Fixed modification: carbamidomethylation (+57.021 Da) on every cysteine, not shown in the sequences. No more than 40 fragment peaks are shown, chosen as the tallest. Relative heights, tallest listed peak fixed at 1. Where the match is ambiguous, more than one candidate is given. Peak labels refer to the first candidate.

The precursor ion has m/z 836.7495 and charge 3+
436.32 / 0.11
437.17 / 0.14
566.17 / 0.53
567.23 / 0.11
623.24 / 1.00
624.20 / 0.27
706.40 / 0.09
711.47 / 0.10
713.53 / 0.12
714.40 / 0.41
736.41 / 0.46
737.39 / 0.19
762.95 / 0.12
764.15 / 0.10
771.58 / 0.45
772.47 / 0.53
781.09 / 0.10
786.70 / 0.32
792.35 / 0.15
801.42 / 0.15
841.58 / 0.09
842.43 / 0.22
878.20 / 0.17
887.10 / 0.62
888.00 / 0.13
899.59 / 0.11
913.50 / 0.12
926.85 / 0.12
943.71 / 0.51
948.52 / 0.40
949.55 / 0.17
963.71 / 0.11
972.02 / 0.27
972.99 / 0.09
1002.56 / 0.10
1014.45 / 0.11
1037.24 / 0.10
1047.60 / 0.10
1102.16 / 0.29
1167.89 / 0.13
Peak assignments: y3 +MMR 437.17; y4 +E 566.17; y5 +G 623.24; y6 +I 736.41; y8 +LV 948.52; y9 +V 1047.60; b9 842.43; b10 +G 899.59; b11 +D 1014.45; b17++ 781.09; b19++ +LV 887.10; b20++ +I 943.71; b21++ +G 972.02; b23++ +EM 1102.16; b24++ +M 1167.89; y4 iso1 567.23; y5 iso1 624.20; y6 iso1 737.39; y8 iso1 949.55
Putative peptide: AATAIDDIAGDGTTSTVLVIGEMMR, 90%
PTMs: none
Monoisotopic mass: 2507.2247 Da
Matched intensity: 61%
Bond coverage: 11 of 24
Precursor neutral mass: 2507.227 Da
Order not shown by the fragments: A1-A9, G12-T16, L18-V19

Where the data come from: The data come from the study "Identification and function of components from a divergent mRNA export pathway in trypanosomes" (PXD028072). The sample was taken from Trypanosoma cruzi Dm28c. Experimental condition: strain: Dm28c; genotype: wild type. The proteins had been digested by trypsin. Measured on LTQ Orbitrap XL ETD. Fragment m/z values are accurate only to about 0.5.